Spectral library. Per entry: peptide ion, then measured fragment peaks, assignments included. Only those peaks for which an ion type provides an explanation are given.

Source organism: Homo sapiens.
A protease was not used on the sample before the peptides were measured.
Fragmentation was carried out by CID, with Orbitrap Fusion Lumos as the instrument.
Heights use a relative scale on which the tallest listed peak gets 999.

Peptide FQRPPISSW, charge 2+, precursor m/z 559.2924
205.097 266 y1
276.133 86 b2
292.128 288 y2
379.159 103 y3
432.234 948 b3
457.247 231 b8++
686.349 999 y6
739.423 894 b6
826.459 371 b7
842.451 452 y7
895.471 81 b8-H2O
913.489 511 b8
ID confidence: confident

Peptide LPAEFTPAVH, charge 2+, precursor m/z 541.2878
156.077 63 y1
183.149 36 a2
211.144 35 b2
298.139 118 int PAE
411.223 155 b4
423.235 274 y4
445.208 36 int PAEF
475.740 81 y9-H2O++
484.745 999 y9++
524.281 261 y5
558.293 38 b5
641.331 36 b6-H2O
653.340 83 y6-H2O
659.339 87 b6
671.352 333 y6
782.382 37 y7-H2O
800.395 178 y7
871.431 407 y8
908.487 168 b9-H2O
926.500 271 b9
ID confidence: confident

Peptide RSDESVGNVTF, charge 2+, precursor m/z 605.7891
249.122 21 y2-H2O
267.133 379 y2
271.140 18 int VGN
366.202 38 y3
372.187 35 int GNVT
472.724 236 b9++
488.209 33 b4
514.244 220 b10-H2O++
514.739 242 b10-NH3++
523.248 798 b10++
537.266 144 y5
575.242 106 b5
636.336 37 y6
674.309 306 b6
845.375 209 b8
944.442 999 b9
1028.466 31 b10-NH3
1045.492 193 b10
ID confidence: confident

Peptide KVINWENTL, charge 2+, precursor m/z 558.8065
323.243 109 b3-H2O
329.182 208 y3-H2O
341.254 611 b3
347.192 112 y3
438.271 177 b4-NH3
455.299 188 b4
458.226 112 y4-H2O
476.234 237 y4
484.745 364 b8-NH3++
493.254 999 b8++
624.352 100 b5-NH3
641.379 543 b5
644.304 115 y5-H2O
662.314 261 y5
758.347 231 y6-H2O
770.420 452 b6
776.358 723 y6
884.463 417 b7
985.512 537 b8
ID confidence: confident